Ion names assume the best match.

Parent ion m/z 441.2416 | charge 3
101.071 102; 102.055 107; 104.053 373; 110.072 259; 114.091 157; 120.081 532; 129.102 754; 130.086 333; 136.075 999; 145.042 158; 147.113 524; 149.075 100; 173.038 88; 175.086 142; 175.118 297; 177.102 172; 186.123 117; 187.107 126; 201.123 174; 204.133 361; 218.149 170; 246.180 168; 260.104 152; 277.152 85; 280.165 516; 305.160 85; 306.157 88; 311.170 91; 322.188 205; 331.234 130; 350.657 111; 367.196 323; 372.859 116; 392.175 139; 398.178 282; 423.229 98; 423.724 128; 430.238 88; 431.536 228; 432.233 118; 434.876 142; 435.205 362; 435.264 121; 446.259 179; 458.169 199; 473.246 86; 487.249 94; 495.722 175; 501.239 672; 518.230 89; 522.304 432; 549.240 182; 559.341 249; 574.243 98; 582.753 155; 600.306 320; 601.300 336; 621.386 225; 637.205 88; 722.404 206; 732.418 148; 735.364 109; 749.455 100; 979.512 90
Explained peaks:
- 147.11: y1
- 218.15: y2
- 331.23: y3
- 446.26: y4
- 559.34: y5
- 722.40: y6
- 501.24: b5
- 600.31: b6
- 129.10: y1-H2O
- 130.09: y1-NH3
- 201.12: y2-NH3
- 473.25: a5
- 102.06: imm(E)
- 136.08: imm(Y)
Shortlist:
1. SRGAEVYLDLAK - 99%
Formula: C58H96N16O19; Monoisotopic mass: 1320.7038 Da; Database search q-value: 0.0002; Protein: AAA domain-containing protein (BATR1942_18565, A0ABN3ZGC7); Precursor neutral mass: 1320.703 Da; Residues the ladder does not order: S1-E5

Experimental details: In terms of species, the sample is from Bacillus atrophaeus ATCC 9372. Sample conditions: strain: ATCC 9372; material: spores; extract: SDS-PAGE single band, trypsin digest. Cleavage enzyme: trypsin. MS instrument: Q Exactive HF.